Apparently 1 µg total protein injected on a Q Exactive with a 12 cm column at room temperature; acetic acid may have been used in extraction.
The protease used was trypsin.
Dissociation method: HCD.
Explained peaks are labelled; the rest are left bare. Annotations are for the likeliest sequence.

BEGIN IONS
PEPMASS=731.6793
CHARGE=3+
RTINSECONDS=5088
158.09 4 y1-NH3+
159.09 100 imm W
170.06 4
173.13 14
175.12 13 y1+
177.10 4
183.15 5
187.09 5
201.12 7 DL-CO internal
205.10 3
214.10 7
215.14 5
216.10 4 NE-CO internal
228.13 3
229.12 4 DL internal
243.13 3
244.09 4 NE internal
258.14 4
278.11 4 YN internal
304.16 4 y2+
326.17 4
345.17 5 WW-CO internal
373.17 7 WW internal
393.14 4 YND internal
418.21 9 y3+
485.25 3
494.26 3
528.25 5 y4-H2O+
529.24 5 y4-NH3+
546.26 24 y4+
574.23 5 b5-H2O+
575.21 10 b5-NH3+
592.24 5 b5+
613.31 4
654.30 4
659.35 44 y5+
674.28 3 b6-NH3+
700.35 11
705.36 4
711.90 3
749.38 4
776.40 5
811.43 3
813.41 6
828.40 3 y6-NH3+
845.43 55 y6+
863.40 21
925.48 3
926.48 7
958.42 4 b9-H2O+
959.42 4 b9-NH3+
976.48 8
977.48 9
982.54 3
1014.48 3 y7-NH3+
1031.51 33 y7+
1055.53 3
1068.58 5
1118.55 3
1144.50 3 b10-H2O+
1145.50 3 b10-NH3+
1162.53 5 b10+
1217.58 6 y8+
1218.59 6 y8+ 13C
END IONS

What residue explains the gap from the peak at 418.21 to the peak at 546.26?
Here the gap is 128.05, a match for glutamine (Q) with its residue mass of 128.06.

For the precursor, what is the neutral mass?
Neutral mass: 2192.016 Da; formula: (m/z − 1.00728) × 3.

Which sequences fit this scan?
QAYNDVGDLWWWLQNER
Est. probability: 99%
Runners-up: n/a

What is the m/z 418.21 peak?
m/z 418.21 represents y3+, namely the last 3 residues (NER), charge 1+.